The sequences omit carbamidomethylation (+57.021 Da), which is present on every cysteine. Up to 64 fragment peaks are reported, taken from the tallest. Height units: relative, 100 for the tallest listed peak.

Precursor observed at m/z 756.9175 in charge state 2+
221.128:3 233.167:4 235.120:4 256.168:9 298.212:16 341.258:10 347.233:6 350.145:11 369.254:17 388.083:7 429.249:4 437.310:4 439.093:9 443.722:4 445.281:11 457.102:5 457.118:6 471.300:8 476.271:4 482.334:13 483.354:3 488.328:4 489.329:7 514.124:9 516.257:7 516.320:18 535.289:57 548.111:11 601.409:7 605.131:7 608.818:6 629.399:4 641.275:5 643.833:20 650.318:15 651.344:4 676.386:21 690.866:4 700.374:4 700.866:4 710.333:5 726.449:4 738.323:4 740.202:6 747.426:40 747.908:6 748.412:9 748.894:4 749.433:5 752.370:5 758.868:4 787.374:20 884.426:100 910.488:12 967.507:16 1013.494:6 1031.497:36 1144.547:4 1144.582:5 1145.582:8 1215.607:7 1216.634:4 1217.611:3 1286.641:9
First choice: LLAALFPHDPQYK
Reliability: secure
Modifications: none
Theoretical neutral mass: 1511.8136 Da
Error: +4.5 ppm
Matched intensity: 58%
Bond coverage: 9 of 12
Measured neutral mass: 1511.820 Da
Order taken from the database: P10-K13
Peak labels: 235.120: internal PH | 256.168: internal LAA | 298.212: b3+ | 341.258: a4+ | 350.145: internal PHD | 369.254: b4+ | 429.249: internal ALFP | 482.334: b5+ | 516.257: y8++ | 535.289: y4+ | 601.409: a6+ | 629.399: b6+ | 643.833: y11++ | 650.318: y5+ | 700.374: y12++ | 726.449: b7+ | 738.323: internal PHDPQY | 747.908: precursor-H2O++ | 748.412: precursor-NH3++ | 787.374: y6+ | 884.426: y7+ | 1013.494: y8-H2O+ | 1031.497: y8+ | 1144.582: y9+ | 1215.607: y10+ | 1286.641: y11+

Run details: The sample material stems from Adineta vaga. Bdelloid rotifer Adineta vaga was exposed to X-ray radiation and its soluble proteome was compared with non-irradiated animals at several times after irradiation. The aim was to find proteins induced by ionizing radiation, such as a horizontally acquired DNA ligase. Sample details: material: whole animal soluble protein extract. The protease used was trypsin. Measurements were performed with timsTOF Pro as the instrument.